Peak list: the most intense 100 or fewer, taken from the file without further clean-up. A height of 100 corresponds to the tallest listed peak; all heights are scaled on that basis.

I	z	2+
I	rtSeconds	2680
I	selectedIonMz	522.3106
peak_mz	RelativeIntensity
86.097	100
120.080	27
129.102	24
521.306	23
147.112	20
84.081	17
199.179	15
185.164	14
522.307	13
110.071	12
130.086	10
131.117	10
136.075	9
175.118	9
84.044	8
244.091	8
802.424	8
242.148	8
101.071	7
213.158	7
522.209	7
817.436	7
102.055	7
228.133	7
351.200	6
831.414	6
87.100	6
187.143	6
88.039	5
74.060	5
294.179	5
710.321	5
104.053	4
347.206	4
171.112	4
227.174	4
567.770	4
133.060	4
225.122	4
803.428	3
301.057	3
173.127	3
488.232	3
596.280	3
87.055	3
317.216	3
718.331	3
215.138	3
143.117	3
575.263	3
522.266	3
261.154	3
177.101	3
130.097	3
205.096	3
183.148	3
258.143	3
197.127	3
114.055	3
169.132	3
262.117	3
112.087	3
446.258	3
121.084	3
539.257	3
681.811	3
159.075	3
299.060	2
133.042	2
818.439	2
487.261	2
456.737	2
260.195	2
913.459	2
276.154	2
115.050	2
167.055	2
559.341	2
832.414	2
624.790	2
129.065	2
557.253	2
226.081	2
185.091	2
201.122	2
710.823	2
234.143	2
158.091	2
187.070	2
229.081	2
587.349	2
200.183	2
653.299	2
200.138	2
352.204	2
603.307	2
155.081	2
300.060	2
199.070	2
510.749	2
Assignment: LLTEQLQAK
Assignment confidence: probable, 90%
Molecular formula: C46H82N12O15
Calculated monoisotopic mass: 1042.6023 Da
Precursor mass error: +4.2 ppm
Explained intensity: 43%
Bond coverage: 3 of 8
Source protein: 5-azacytidine induced 2 (azi2, A0A671XBL3)
Protein positions: 122-130
Neutral mass: 1042.607 Da
Order taken from the database: T3-E4, Q5-A8
What each peak is: 74.060 T immonium | 84.044 E-H2O immonium | 84.081 K-NH3 immonium | 86.097 L/I immonium | 87.100 L/I immonium 13C | 101.071 Q immonium | 102.055 E immonium | 129.102 y1-H2O | 130.086 y1-NH3 | 147.112 y1 | 199.179 a2 | 200.138 y2-H2O | 200.183 a2 13C | 201.122 y2-NH3 | 227.174 b2 | 294.179 y5²⁺ | 522.307 parent²⁺ | 587.349 y5 | 817.436 y7 | 818.439 y7 13C

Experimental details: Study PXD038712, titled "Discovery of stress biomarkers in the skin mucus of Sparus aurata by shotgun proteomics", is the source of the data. Species of origin: Sparus aurata. The sample: material: skin mucus; treatment: hypoxia. Proteins were subjected to digestion with trypsin. The mass spectrometer used for acquisition was Q Exactive.